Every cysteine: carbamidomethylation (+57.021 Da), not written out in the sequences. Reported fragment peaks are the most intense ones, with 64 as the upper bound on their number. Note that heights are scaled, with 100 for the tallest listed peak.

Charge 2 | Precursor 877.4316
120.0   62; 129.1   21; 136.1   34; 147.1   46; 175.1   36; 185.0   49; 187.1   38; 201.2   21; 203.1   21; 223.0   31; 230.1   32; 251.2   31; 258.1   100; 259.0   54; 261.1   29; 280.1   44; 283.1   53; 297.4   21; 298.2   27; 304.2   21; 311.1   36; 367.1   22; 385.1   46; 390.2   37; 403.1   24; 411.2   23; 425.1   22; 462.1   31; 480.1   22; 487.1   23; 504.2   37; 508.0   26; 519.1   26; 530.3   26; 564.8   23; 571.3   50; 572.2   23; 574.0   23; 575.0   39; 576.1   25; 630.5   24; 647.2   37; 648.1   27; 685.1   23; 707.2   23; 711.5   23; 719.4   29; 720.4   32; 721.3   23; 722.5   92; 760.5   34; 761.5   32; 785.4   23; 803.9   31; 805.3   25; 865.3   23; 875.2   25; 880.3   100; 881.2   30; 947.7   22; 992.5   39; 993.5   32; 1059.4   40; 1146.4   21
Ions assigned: 136.1 is imm(Y) | 175.1 is y1 | 283.1 is a2 | 311.1 is b2 | 390.2 is b3-18 | 530.3 is y9^2 | 574.0 is y10^2 | 630.5 is y11^2 | 647.2 is y5 | 722.5 is y13^2 | 760.5 is y6 | 803.9 is y14^2 | 875.2 is y7 | 1059.4 is y9 | 1146.4 is y10
Putative IDs:
* FYPSISPSDIAQLCR (high, 99%)
Formula: C78H120N20O24S
Monoisotopic mass: 1752.8505 Da
Precursor mass error: -1.1 ppm
Matched intensity: 25%
Order not shown by the fragments: P3-S4, P7-S8, A11-C14

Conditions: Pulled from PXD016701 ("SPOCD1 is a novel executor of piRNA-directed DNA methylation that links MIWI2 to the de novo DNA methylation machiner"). The sample was sourced from Mus musculus. The digestion used trypsin. Run on Orbitrap Fusion Lumos, fragmented with HCD. Fragment masses are of low resolution, good to about 0.5 m/z.